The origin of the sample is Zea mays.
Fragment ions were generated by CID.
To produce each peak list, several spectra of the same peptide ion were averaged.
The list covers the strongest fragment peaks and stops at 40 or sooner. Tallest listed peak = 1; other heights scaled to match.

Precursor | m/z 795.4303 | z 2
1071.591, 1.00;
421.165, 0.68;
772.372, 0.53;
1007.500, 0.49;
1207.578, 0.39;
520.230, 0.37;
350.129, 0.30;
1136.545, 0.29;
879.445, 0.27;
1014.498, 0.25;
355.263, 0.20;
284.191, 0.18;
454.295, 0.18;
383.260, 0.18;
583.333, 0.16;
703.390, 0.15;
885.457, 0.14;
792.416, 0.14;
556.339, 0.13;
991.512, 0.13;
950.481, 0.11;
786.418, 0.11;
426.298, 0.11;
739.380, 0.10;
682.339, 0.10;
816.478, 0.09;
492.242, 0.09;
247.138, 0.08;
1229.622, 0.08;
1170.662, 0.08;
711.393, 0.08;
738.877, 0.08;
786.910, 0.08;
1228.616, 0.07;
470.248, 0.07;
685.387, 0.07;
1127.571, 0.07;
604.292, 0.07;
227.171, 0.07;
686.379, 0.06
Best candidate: LLGVAEGASFDEILR
Conf.: 99%
Other contenders: none
Mods: none
Elemental formula: C71H116N18O23
Theoretical neutral mass: 1588.8461 Da
Backbone bonds with an ion: 9 of 14
Stretches of unproven order: F10-R15
Fragment annotation: 792.42 y6 | 879.45 y7 | 950.48 y8 | 1007.50 y9 | 1136.55 y10 | 1207.58 y11 | 604.29 y11^2 | 682.34 y13^2 | 738.88 y14^2 | 227.17 b2 | 284.19 b3 | 383.26 b4 | 454.30 b5 | 583.33 b6 | 711.39 b8 | 355.26 a4 | 426.30 a5 | 786.42 precursor-H2O^2 | 786.91 precursor-NH3^2 | 350.13 int. SFD | 421.17 int. ASFD | 739.38 y14^2 M+1